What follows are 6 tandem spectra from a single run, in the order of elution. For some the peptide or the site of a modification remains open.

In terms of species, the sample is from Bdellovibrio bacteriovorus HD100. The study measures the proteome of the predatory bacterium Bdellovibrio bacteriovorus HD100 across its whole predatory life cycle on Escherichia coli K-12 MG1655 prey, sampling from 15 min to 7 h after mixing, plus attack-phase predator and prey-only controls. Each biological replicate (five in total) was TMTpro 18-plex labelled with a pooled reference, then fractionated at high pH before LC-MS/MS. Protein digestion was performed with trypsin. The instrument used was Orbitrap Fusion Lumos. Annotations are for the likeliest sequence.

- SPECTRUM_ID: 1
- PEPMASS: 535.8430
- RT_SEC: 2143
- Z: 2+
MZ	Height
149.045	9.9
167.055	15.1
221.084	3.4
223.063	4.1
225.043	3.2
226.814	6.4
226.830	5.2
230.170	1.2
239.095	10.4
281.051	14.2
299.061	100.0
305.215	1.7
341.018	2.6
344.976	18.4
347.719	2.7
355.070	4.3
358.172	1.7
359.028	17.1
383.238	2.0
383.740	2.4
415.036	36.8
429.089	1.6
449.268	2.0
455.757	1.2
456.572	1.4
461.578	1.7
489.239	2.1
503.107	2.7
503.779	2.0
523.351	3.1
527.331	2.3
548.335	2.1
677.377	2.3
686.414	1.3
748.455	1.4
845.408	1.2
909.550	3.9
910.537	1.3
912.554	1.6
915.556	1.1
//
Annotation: no ion series assigned
Call: no peptide assigned

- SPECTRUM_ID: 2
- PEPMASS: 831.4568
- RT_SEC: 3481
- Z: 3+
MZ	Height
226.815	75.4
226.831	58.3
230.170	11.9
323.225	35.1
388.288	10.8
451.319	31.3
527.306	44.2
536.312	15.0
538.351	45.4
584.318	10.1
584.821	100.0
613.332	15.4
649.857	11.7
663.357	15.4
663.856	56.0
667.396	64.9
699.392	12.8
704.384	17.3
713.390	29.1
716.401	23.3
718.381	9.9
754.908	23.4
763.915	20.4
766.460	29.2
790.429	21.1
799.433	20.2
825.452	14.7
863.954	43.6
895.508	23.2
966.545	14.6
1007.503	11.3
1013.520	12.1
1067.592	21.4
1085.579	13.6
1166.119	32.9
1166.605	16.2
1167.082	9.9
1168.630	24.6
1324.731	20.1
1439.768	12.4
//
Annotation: no ion series assigned
Call: unidentified

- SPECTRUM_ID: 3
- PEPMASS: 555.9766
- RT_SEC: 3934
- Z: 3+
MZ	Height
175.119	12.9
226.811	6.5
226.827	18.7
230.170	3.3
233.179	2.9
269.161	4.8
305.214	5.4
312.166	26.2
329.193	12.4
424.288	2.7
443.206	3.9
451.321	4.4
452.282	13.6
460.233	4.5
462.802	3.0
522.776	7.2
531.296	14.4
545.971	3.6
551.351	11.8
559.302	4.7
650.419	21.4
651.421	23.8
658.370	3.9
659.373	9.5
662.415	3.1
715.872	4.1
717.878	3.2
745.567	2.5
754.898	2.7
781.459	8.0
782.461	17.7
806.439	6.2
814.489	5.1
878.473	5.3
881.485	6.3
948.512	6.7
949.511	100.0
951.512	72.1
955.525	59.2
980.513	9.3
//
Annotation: no ion series assigned
Call: unknown
Part of the spectrum fits: [+304.2071]-FVVMPGR [z=2] - y1 175.12, y3 329.19, y4 460.23, b2 551.35, y5 559.30, b3 650.42, y6 658.37, b4 781.46

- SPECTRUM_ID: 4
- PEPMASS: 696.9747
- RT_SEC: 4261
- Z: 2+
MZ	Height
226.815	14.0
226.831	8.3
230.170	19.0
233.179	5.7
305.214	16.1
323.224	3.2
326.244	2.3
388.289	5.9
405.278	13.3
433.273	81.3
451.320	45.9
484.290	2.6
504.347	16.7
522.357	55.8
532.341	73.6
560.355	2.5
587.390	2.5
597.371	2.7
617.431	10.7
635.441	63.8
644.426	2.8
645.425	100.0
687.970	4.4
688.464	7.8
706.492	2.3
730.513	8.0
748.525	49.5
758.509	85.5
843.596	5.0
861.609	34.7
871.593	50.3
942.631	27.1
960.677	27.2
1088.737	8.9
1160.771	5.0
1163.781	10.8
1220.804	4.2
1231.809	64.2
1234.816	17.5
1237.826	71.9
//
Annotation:
451.32  y1 +K[+304.2071]
522.36  y2 +A
635.44  y3 +L
748.53  y4 +I
861.61  y5 +I
960.68  y6 +V
433.27  b1 +[+304.2071]-Q
532.34  b2 +V
645.43  b3 +I
758.51  b4 +I
871.59  b5 +L
942.63  b6 +A
730.51  y4-H2O
405.28  a1
504.35  a2
617.43  a3
843.60  a5
687.97  parent-H2O(2+)
688.46  parent-NH3(2+)
326.24  internal-VII
305.21  whole tag
Call: [+304.2071]-QVIILAK[+304.2071]
Match confidence: 95%

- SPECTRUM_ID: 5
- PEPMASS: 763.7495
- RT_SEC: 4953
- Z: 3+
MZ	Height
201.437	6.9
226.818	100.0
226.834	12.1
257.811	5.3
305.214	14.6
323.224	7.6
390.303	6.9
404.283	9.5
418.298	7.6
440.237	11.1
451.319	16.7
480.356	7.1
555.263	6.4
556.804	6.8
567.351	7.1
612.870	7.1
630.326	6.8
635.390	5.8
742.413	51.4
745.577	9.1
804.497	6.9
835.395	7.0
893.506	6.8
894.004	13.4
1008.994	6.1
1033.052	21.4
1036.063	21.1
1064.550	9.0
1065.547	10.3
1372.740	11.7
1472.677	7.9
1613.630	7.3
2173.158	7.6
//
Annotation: no ion series assigned
Call: none found

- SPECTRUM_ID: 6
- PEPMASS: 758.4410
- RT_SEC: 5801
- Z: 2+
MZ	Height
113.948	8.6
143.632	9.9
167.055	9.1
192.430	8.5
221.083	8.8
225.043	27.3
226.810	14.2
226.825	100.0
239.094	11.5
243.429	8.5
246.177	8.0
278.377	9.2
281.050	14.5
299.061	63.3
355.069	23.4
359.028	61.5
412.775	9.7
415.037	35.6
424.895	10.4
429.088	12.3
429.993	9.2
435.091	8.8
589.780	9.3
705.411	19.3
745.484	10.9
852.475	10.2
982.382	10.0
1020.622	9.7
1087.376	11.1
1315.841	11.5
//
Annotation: no ion series assigned
Call: no peptide assigned